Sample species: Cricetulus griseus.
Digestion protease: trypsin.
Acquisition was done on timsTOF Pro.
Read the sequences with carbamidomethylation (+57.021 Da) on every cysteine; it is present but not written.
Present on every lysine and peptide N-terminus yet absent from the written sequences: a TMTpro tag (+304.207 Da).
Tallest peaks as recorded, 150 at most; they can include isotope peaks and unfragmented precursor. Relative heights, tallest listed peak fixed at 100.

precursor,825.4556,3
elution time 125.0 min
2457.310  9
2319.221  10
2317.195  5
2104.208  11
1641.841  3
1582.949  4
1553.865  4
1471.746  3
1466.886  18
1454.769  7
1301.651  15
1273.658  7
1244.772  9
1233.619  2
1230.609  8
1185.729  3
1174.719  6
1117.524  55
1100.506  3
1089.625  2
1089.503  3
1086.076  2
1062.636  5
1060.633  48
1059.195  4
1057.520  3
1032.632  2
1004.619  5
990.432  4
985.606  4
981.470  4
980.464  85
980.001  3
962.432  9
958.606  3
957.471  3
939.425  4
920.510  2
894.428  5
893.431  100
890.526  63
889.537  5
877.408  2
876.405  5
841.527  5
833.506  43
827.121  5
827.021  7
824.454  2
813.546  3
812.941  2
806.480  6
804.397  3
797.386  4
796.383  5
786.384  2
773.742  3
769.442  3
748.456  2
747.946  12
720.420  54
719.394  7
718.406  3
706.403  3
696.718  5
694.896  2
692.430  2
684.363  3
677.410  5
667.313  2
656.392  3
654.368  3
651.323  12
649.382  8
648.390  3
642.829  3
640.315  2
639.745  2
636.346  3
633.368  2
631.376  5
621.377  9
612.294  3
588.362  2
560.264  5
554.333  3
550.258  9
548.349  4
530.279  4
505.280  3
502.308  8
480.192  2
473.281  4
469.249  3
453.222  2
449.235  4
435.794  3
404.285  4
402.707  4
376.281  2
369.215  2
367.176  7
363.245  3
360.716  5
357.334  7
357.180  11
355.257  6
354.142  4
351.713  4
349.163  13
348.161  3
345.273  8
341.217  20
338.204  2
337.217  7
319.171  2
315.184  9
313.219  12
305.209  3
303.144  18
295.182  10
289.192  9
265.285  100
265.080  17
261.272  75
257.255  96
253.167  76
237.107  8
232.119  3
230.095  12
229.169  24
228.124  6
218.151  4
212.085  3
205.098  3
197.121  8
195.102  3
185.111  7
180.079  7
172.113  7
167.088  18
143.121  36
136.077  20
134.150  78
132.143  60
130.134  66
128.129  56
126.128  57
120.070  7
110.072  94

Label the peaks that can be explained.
{"473.281": "y4+", "636.346": "y5+", "796.383": "y6+", "893.431": "y7+", "980.464": "y8+", "1117.524": "y9+", "1230.609": "y10+", "1301.651": "y11+", "651.323": "y11++", "1471.746": "y13+", "1641.841": "y15+", "404.285": "b1+", "649.382": "b4+", "720.420": "b5+", "833.506": "b6+", "890.526": "b7+", "1060.633": "b9+", "1244.772": "b11+", "747.946": "b13++", "876.405": "y7-NH3+", "1100.506": "y9-NH3+", "550.258": "y9-H2O++", "631.376": "b4-H2O+", "985.606": "b8-H2O+", "376.281": "a1+", "692.430": "a5+", "1032.632": "a9+", "341.217": "int. LGLG", "110.072": "imm. H", "136.077": "imm. Y", "126.128": "reporter ion", "128.129": "reporter ion", "130.134": "reporter ion", "132.143": "reporter ion", "134.150": "reporter ion", "797.386": "y6+ isotope", "877.408": "y7-NH3+ isotope", "894.428": "y7+ isotope", "981.470": "y8+ isotope"}

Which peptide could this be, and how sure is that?
1. VSGTALGLGIALHSPCYGQIR (99%)